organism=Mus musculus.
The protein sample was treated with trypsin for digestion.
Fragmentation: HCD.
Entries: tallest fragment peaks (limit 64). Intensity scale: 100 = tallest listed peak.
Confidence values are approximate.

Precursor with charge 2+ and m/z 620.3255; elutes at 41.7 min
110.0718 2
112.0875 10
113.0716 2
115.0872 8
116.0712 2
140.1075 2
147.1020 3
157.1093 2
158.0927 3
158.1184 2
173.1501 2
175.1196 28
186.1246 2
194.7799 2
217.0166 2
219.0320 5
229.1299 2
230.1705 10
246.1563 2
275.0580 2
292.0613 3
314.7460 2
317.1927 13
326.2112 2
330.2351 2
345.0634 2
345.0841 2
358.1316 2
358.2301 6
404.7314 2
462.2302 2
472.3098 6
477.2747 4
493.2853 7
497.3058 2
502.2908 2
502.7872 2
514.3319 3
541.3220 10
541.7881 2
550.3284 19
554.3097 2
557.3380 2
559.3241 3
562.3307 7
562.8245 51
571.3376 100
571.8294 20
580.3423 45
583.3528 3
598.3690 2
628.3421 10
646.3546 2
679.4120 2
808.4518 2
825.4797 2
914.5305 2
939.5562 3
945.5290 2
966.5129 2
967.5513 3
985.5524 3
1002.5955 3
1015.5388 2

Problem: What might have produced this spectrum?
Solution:
1. (+229.16)-QRS(+79.97)LEAAR (confidence 99%)

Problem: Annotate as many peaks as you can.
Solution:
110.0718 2 none
112.0875 10 immonium R-NH3
113.0716 2 none
115.0872 8 none
116.0712 2 none
140.1075 2 none
147.1020 3 none
157.1093 2 y1-H2O
158.0927 3 y1-NH3
158.1184 2 none
173.1501 2 none
175.1196 28 y1
186.1246 2 none
194.7799 2 none
217.0166 2 none
219.0320 5 none
229.1299 2 y2-NH3
230.1705 10 intact tag
246.1563 2 y2
275.0580 2 none
292.0613 3 none
314.7460 2 none
317.1927 13 y3
326.2112 2 none
330.2351 2 a1
345.0634 2 none
345.0841 2 none
358.1316 2 none
358.2301 6 b1
404.7314 2 none
462.2302 2 b5++
472.3098 6 none
477.2747 4 none
493.2853 7 none
497.3058 2 b2-NH3
502.2908 2 none
502.7872 2 none
514.3319 3 b2
541.3220 10 none
541.7881 2 none
550.3284 19 none
554.3097 2 none
557.3380 2 none
559.3241 3 y5
562.3307 7 none
562.8245 51 none
571.3376 100 precursor-H3PO4++
571.8294 20 none
580.3423 45 none
583.3528 3 b3-H3PO4
598.3690 2 none
628.3421 10 y6-H3PO4
646.3546 2 none
679.4120 2 none
808.4518 2 none
825.4797 2 b5-H3PO4
914.5305 2 none
939.5562 3 none
945.5290 2 none
966.5129 2 none
967.5513 3 b7-H3PO4
985.5524 3 none
1002.5955 3 none
1015.5388 2 none